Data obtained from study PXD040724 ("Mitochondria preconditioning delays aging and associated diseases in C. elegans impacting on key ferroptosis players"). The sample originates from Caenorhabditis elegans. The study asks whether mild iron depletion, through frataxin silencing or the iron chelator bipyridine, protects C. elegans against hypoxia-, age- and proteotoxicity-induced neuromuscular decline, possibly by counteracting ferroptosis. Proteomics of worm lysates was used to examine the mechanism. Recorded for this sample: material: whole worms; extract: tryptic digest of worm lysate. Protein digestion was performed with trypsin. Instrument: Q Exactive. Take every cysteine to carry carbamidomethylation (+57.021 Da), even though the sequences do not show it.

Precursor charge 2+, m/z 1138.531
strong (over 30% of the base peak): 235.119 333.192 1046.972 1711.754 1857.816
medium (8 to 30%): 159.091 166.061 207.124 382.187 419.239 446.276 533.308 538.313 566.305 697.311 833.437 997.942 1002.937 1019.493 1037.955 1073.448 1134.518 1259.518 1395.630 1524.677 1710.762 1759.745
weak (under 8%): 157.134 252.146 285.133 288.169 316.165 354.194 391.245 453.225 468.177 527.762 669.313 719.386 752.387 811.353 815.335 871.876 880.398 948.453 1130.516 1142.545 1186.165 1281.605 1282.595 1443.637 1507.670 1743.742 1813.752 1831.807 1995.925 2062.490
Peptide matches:
1) AIPHFWENFDADNWSIWK 99%
Modified residues: none | Elemental formula: C110H142N26O28 | Matched intensity: 71% | Backbone bonds with an ion: 13 of 17 | Neutral mass: 2275.047 Da
Marked peaks:
ion	m/z
a2	157.134
imm. W	159.091
PH-CO internal	207.124
PH internal	235.119
HF internal	285.133
y2-NH3	316.165
y2	333.192
PHF internal	382.187
a4	391.245
b4	419.239
y3	446.276
y4	533.308
a5	538.313
b5	566.305
PHFWE internal	697.311
y5	719.386
b6	752.387
PHFWEN internal	811.353
y6	833.437
y7	948.453
y15++	997.942
y8	1019.493
y16-NH3++	1037.955
y9	1134.518
b9	1142.545
y11	1395.630
b12	1443.637
y12	1524.677
y13	1710.762
y13 iso1	1711.754
b14	1743.742
b15-NH3	1813.752
y14	1857.816